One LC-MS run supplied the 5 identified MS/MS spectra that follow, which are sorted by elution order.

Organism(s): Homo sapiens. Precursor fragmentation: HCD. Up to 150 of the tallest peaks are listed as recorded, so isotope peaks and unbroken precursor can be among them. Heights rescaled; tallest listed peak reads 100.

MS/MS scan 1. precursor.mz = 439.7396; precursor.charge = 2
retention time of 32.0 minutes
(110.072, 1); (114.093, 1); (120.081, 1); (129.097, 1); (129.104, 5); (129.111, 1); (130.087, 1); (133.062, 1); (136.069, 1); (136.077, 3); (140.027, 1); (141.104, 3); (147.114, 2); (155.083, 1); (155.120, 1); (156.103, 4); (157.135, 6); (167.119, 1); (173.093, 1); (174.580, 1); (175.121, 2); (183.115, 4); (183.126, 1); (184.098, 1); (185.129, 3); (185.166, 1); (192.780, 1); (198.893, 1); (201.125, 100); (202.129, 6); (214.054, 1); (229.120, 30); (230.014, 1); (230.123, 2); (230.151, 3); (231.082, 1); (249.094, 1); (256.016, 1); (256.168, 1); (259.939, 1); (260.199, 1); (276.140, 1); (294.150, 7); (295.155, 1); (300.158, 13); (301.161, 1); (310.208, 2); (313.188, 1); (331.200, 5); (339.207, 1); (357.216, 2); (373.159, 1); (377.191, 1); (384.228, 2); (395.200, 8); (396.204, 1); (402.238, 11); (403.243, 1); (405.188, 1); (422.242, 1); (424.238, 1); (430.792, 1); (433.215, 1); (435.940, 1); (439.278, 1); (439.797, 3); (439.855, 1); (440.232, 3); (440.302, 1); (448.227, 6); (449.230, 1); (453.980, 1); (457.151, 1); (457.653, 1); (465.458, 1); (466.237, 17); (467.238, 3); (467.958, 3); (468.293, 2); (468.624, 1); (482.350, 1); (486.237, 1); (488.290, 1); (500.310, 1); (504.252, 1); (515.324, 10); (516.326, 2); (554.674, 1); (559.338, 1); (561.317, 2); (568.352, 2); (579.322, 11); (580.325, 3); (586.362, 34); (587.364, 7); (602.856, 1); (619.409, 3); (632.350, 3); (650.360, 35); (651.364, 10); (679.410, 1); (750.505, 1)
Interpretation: DIAIATM[Oxidation]K, 0.99
Modifications: oxidation on M7 | Theoretical neutral mass: 877.4579 Da | Precursor mass error: +7.7 ppm | Intensity explained: 85% | Bonds covered: 6 of 7 | Protein match: Peptidyl-prolyl cis-trans isomerase FKBP4 (FKBP4, Q02790) | Order not shown by the fragments: D1-I2
Fragment assignments: y1-18 at 129.104; y1-17 at 130.087; y1 at 147.114; internal AT-18 at 155.083; internal IA-28 at 157.135; internal AT at 173.093; internal IA at 185.129; a2 at 201.125; a2 13C at 202.129; b2 at 229.120; b2 13C at 230.123; y2-64 at 230.151; internal TM[Oxidation]-18 at 231.082; internal TM[Oxidation] at 249.094; internal AIA at 256.168; y2-18 at 276.140; y2 at 294.150; y2 13C at 295.155; b3 at 300.158; b3 13C at 301.161; y3-64 at 331.200; internal AIAT at 357.216; y3-18 at 377.191; y3 at 395.200; y3 13C at 396.204; y4-64 at 402.238; y4-64 13C at 403.243; internal IATM[Oxidation] at 433.215; y4-18 at 448.227; y4-18 13C at 449.230; y4 at 466.237; y4 13C at 467.238; y5-64 at 515.324; y5-64 13C at 516.326; y5-18 at 561.317; y5 at 579.322; y5 13C at 580.325; y6-64 at 586.362; y6-64 13C at 587.364; y6-18 at 632.350; y6 at 650.360; y6 13C at 651.364

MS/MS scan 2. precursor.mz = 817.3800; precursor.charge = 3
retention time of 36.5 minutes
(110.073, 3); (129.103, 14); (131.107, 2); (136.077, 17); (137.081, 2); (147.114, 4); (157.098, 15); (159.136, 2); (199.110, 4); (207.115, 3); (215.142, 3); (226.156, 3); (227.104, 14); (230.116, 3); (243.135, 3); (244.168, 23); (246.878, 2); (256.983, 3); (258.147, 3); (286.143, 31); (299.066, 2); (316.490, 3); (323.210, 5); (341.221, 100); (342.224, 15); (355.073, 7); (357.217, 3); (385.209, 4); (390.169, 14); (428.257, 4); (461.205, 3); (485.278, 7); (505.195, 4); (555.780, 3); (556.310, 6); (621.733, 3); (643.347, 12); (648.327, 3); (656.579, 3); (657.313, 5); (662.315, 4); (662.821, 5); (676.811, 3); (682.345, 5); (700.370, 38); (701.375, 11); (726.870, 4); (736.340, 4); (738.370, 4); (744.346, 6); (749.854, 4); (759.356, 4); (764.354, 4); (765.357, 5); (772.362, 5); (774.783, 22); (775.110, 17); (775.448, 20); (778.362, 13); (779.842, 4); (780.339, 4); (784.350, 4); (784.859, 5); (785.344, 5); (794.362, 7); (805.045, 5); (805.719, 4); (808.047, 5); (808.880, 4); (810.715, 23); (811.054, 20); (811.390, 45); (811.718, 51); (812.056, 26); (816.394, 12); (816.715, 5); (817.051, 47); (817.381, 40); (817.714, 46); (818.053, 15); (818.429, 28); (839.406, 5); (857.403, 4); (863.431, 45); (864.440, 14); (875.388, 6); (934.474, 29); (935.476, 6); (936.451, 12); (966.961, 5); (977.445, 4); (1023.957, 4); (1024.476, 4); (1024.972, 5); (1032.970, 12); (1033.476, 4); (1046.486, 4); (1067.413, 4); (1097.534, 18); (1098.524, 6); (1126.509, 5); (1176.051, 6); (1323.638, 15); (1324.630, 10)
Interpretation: [Acetyl]-GEVC[Carbamidomethyl]HITC[Carbamidomethyl]KPEYAYGSAGSPPK, 0.95
Modifications: acetylation on the N-terminus, carbamidomethylation on C4 and carbamidomethylation on C8 | Theoretical neutral mass: 2449.1042 Da | Precursor mass error: +5.7 ppm | Intensity explained: 59% | Bonds covered: 13 of 21 | Protein match: Peptidyl-prolyl cis-trans isomerase FKBP4 (FKBP4, Q02790) | Order not shown by the fragments: E2-K9, P10-E11
Fragment assignments: H immonium at 110.073; y1-18 at 129.103; Y immonium at 136.077; Y immonium 13C at 137.081; y1 at 147.114; internal PE-28 at 199.110; internal IT at 215.142; y2-18 at 226.156; internal PE at 227.104; y2 at 244.168; y3-18 at 323.210; y3 at 341.221; y3 13C at 342.224; internal PEY at 390.169; y4 at 428.257; internal PEYA at 461.205; y5 at 485.278; y6 at 556.310; y7 at 643.347; y13^2 at 662.315; y13^2 13C at 662.821; y8 at 700.370; y8 13C at 701.375; b13-18^2 at 785.344; b13^2 at 794.362; prec-18^3 at 811.390; prec-18^3 13C at 811.718; prec-18^3 13C2 at 812.056; prec^3 at 817.381; prec^3 13C at 817.714; prec^3 13C2 at 818.053; y9 at 863.431; y9 13C at 864.440; y10 at 934.474; y10 13C at 935.476; y11 at 1097.534; y21^2 at 1176.051; y13 at 1323.638; y13 13C at 1324.630

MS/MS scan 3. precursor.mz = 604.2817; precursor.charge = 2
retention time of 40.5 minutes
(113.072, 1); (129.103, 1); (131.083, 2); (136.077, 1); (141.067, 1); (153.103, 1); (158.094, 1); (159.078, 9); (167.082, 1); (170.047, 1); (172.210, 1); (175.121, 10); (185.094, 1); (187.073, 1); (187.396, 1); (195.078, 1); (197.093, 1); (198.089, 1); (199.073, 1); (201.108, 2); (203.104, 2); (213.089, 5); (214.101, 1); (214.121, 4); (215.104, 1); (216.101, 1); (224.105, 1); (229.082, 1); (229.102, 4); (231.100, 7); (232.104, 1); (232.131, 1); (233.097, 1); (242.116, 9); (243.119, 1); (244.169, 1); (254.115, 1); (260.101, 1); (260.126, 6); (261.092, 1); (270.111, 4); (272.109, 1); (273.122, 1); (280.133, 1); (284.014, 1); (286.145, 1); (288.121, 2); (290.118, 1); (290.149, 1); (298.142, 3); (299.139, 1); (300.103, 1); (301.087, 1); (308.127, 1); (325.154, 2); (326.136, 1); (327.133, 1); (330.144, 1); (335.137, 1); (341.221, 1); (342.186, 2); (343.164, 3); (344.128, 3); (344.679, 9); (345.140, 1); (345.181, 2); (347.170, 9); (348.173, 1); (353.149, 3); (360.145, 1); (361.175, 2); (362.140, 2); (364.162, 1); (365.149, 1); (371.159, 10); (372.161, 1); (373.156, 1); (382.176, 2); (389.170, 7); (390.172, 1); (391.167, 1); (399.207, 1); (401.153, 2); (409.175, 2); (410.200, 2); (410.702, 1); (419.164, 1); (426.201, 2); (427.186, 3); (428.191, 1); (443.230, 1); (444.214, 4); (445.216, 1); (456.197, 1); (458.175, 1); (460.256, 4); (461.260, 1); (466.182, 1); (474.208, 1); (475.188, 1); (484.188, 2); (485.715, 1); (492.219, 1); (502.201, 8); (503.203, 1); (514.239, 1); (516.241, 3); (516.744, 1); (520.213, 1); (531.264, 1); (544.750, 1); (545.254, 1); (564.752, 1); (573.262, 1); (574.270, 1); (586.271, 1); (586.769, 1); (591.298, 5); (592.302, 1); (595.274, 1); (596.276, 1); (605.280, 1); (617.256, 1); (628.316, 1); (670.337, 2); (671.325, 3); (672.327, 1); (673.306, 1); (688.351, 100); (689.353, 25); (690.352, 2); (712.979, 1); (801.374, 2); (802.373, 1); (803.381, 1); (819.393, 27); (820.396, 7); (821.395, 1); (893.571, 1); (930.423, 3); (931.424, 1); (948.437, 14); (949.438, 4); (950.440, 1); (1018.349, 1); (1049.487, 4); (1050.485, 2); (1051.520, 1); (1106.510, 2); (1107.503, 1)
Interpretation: TGTEMPMIGDR, 0.99
Modifications: none | Theoretical neutral mass: 1206.5373 Da | Precursor mass error: +9.6 ppm | Intensity explained: 84% | Bonds covered: 10 of 10 | Protein match: Peptidyl-prolyl cis-trans isomerase FKBP4 (FKBP4, Q02790) | Order not shown by the fragments: none
Fragment assignments: a2 at 131.083; b2-18 at 141.067; y1-17 at 158.094; b2 at 159.078; y1 at 175.121; internal MP-28 at 201.108; internal TE-28 at 203.104; internal TE-18 at 213.089; internal MP at 229.102; internal TE at 231.100; internal TE 13C at 232.104; a3 at 232.131; internal EM-28 at 233.097; b3-18 at 242.116; b3-18 13C at 243.119; b3 at 260.126; internal EM at 261.092; internal GTE-18 at 270.111; y2-17 at 273.122; internal IGD at 286.145; internal GTE at 288.121; y2 at 290.149; y3-17 at 330.144; internal PMI at 342.186; internal TEM-18 at 344.128; y6^2 at 344.679; y6^2 13C at 345.181; y3 at 347.170; y3 13C at 348.173; internal MPM at 360.145; a4 at 361.175; internal TEM at 362.140; b4-18 at 371.159; b4-18 13C at 372.161; b4 at 389.170; b4 13C at 390.172; internal PMIG at 399.207; y7^2 at 410.200; y7^2 13C at 410.702; internal GTEM at 419.164; y4-17 at 443.230; y4 at 460.256; y4 13C at 461.260; a5 at 492.219; b5-18 at 502.201; b5-18 13C at 503.203; internal PMIGD at 514.239; y9-18^2 at 516.241; y9-18^2 13C at 516.744; b5 at 520.213; y10-18^2 at 544.750; y10-18^2 13C at 545.254; y5-17 at 574.270; y5 at 591.298; y5 13C at 592.302; prec-18^2 at 595.274; y6-18 at 670.337; y6-17 at 671.325; y6-17 13C at 672.327; y6 at 688.351; y6 13C at 689.353; y6 13C2 at 690.352; y7-18 at 801.374; y7-18 13C at 802.373; y7-18 13C2 at 803.381; y7 at 819.393; y7 13C at 820.396; y7 13C2 at 821.395; y8-18 at 930.423; y8-18 13C at 931.424; y8 at 948.437; y8 13C at 949.438; y8 13C2 at 950.440; y9 at 1049.487; y9 13C at 1050.485; y10 at 1106.510

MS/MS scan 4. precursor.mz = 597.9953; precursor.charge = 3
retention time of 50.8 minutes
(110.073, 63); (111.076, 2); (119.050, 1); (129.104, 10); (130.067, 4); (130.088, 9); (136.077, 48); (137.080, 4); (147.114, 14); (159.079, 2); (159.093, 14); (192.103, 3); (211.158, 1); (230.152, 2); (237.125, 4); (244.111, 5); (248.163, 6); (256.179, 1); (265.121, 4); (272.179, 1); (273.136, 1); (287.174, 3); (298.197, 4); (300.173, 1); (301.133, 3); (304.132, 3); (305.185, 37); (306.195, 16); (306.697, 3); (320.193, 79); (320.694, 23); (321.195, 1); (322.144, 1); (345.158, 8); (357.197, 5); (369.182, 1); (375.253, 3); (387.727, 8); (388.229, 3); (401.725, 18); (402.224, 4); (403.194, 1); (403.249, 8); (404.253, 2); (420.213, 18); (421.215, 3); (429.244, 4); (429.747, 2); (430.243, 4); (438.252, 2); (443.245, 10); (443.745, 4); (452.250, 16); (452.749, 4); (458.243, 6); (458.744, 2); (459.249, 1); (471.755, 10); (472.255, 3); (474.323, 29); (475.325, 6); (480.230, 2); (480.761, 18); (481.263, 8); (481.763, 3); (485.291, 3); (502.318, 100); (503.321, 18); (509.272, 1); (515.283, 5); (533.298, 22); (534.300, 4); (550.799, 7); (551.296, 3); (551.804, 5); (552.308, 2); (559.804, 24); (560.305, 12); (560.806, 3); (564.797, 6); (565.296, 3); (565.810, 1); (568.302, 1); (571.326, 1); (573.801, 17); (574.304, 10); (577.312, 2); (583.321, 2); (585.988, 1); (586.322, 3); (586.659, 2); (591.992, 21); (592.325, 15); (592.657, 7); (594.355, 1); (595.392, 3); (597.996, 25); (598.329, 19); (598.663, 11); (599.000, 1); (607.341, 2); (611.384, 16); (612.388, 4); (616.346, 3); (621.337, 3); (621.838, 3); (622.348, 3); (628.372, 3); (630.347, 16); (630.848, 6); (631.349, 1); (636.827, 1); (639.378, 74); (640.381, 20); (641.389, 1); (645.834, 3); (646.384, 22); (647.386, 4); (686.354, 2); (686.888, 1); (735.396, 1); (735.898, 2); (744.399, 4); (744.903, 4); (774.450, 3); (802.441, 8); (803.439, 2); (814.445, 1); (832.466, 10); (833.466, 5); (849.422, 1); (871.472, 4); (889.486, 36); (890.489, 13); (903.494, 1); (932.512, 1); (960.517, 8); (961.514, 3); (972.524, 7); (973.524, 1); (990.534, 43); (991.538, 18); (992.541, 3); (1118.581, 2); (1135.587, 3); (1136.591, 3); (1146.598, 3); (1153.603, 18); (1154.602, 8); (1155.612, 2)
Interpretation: RVFVHYTGWLLDGTK, 0.99
Modifications: none | Theoretical neutral mass: 1790.9468 Da | Precursor mass error: +9.6 ppm | Intensity explained: 89% | Bonds covered: 13 of 14 | Protein match: Peptidyl-prolyl cis-trans isomerase FKBP4 (FKBP4, Q02790) | Order not shown by the fragments: R1-V2
Fragment assignments: H immonium at 110.073; H immonium 13C at 111.076; y1-18 at 129.104; y1-17 at 130.088; Y immonium at 136.077; Y immonium 13C at 137.080; y1 at 147.114; internal TG at 159.079; W immonium at 159.093; y2-18 at 230.152; internal YT-28 at 237.125; internal GW at 244.111; y2 at 248.163; b2 at 256.179; internal YT at 265.121; internal WL-28 at 272.179; internal HY-28 at 273.136; y3-18 at 287.174; internal WL at 300.173; internal HY at 301.133; internal YTG-18 at 304.132; y3 at 305.185; b5^2 at 320.193; b5^2 13C at 320.694; b5^2 13C2 at 321.195; internal YTG at 322.144; internal TGW at 345.158; internal GWL at 357.197; a3 at 375.253; b6^2 at 401.725; b6^2 13C at 402.224; b3 at 403.249; b3 13C at 404.253; y4 at 420.213; y4 13C at 421.215; b7-18^2 at 443.245; b7-18^2 13C at 443.745; b7^2 at 452.250; b7^2 13C at 452.749; internal TGWL at 458.243; internal TGWL 13C at 459.249; b8-18^2 at 471.755; b8-18^2 13C at 472.255; a4 at 474.323; a4 13C at 475.325; b8^2 at 480.761; b8^2 13C at 481.263; b8^2 13C2 at 481.763; b4-17 at 485.291; b4 at 502.318; b4 13C at 503.321; y5-18 at 515.283; y5 at 533.298; y5 13C at 534.300; b9-18^2 at 564.797; b9-18^2 13C at 565.296; y10-18^2 at 568.302; b9^2 at 573.801; b9^2 13C at 574.304; prec-18^3 at 591.992; prec-18^3 13C at 592.325; prec-18^3 13C2 at 592.657; prec^3 at 597.996; prec^3 13C at 598.329; prec^3 13C2 at 598.663; prec^3 13C3 at 599.000; a5 at 611.384; a5 13C at 612.388; b10-18^2 at 621.337; b10-18^2 13C at 621.838; b5-17 at 622.348; y6-18 at 628.372; b10^2 at 630.347; b10^2 13C at 630.848; b10^2 13C2 at 631.349; y11-18^2 at 636.827; b5 at 639.378; b5 13C at 640.381; b5 13C2 at 641.389; y11^2 at 645.834; y6 at 646.384; y6 13C at 647.386; b11^2 at 686.888; b12-18^2 at 735.396; b12^2 at 744.399; b12^2 13C at 744.903; a6 at 774.450; b6 at 802.441; b6 13C at 803.439; y7 at 832.466; y7 13C at 833.466; y8-18 at 871.472; y8 at 889.486; y8 13C at 890.489; b7 at 903.494; b8 at 960.517; b8 13C at 961.514; y9-18 at 972.524; y9-18 13C at 973.524; y9 at 990.534; y9 13C at 991.538; y9 13C2 at 992.541; y10-18 at 1135.587; y10-18 13C at 1136.591; b9 at 1146.598; y10 at 1153.603; y10 13C at 1154.602; y10 13C2 at 1155.612

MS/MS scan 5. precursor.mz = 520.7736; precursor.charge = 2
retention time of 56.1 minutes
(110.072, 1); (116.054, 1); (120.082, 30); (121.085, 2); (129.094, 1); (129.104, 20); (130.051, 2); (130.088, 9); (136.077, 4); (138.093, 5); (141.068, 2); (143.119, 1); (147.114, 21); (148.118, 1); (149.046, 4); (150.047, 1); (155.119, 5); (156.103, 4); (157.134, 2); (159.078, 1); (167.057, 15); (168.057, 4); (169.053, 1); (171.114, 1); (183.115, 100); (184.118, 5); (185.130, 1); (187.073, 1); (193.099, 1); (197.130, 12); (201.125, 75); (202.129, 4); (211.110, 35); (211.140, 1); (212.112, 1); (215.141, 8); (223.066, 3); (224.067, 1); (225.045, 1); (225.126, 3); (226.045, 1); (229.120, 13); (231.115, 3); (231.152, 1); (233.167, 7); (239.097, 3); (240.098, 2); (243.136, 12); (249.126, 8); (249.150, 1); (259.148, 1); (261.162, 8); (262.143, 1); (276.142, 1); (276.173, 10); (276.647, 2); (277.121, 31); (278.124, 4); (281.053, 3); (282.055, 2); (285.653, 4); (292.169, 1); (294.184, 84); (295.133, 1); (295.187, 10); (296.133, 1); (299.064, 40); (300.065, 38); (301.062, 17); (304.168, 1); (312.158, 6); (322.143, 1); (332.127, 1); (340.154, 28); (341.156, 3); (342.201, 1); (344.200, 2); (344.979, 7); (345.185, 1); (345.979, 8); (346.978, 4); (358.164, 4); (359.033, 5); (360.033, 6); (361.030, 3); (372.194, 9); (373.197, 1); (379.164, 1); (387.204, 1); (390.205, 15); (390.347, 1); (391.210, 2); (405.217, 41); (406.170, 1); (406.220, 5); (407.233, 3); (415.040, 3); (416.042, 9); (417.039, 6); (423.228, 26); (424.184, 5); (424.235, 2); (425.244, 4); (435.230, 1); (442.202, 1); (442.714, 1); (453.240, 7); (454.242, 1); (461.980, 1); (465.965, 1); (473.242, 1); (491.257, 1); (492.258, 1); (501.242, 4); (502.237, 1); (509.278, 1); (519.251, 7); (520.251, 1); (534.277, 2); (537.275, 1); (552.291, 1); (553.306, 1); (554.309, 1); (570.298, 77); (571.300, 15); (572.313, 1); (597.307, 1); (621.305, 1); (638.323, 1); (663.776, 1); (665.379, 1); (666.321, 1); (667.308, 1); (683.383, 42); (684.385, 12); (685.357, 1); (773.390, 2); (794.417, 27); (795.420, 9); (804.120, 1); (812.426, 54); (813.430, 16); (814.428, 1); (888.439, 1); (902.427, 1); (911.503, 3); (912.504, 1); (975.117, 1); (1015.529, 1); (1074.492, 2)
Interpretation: EVELFEFK, 0.99
Modifications: none | Theoretical neutral mass: 1039.5226 Da | Precursor mass error: +9.6 ppm | Intensity explained: 67% | Bonds covered: 7 of 7 | Protein match: Peptidyl-prolyl cis-trans isomerase FKBP4 (FKBP4, Q02790) | Order not shown by the fragments: none
Fragment assignments: F immonium at 120.082; F immonium 13C at 121.085; y1-18 at 129.104; y1-17 at 130.088; y1 at 147.114; y1 13C at 148.118; a2 at 201.125; a2 13C at 202.129; b2-18 at 211.110; b2-18 13C at 212.112; internal EL-28 at 215.141; internal EL-18 at 225.126; b2 at 229.120; internal LF-28 at 233.167; internal EL at 243.136; internal FE-28 at 249.126; internal LF at 261.162; y2-18 at 276.173; y4-18^2 at 276.647; internal FE at 277.121; internal FE 13C at 278.124; y4^2 at 285.653; y2 at 294.184; y2 13C at 295.187; b3-18 at 340.154; b3-18 13C at 341.156; b3 at 358.164; internal ELF-18 at 372.194; internal ELF-18 13C at 373.197; internal ELF at 390.205; internal ELF 13C at 391.210; y3-18 at 405.217; y3-18 13C at 406.220; y3 at 423.228; y3 13C at 424.235; b4-18 at 453.240; b4-18 13C at 454.242; internal ELFE at 519.251; internal ELFE 13C at 520.251; internal LFEF at 537.275; y4-18 at 552.291; y4 at 570.298; y4 13C at 571.300; y5-18 at 665.379; y5 at 683.383; y5 13C at 684.385; y6-18 at 794.417; y6-18 13C at 795.420; y6 at 812.426; y6 13C at 813.430; y6 13C2 at 814.428; y7 at 911.503; y7 13C at 912.504